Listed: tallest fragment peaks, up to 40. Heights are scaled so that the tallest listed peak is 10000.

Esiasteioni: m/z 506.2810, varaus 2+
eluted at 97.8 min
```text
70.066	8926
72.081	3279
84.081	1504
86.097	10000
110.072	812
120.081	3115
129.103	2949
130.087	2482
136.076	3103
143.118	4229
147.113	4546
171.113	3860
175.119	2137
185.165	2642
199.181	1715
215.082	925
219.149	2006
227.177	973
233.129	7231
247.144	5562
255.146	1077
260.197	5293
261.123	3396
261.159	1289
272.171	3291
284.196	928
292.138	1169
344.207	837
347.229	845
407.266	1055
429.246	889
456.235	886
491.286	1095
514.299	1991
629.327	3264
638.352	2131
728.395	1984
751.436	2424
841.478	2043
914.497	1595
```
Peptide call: PYLFGSSIK [0.99]
Modified residues: none
Molecular formula: C49H74N10O13
Theoretical neutral mass: 1010.5437 Da
Bonds covered: 7 of 8
Protein: GST N-terminal domain-containing protein (faxc-1, Q9NA74)
Protein positions: 196-204
Taxon: Caenorhabditis elegans
Fragment ions:
| m/z | ion |
|---|---|
| 147.11 | y1 |
| 260.20 | y2 |
| 347.23 | y3 |
| 491.29 | y5 |
| 638.35 | y6 |
| 751.44 | y7 |
| 914.50 | y8 |
| 261.12 | b2 |
| 129.10 | y1-H2O |
| 130.09 | y1-NH3 |
| 233.13 | a2 |
| 261.16 | int LF |
| 70.07 | imm. P |
| 84.08 | imm. K-NH3 |
| 86.10 | imm. L/I |
| 120.08 | imm. F |
| 136.08 | imm. Y |

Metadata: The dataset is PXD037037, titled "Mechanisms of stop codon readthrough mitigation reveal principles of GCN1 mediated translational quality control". Organisms in this study: Caenorhabditis elegans and Homo sapiens. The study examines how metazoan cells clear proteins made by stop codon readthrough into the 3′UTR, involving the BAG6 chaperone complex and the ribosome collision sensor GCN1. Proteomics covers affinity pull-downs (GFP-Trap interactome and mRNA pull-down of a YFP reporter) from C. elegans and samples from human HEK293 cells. Enzyme used for proteolysis: trypsin. Acquired on Q Exactive HF with HCD.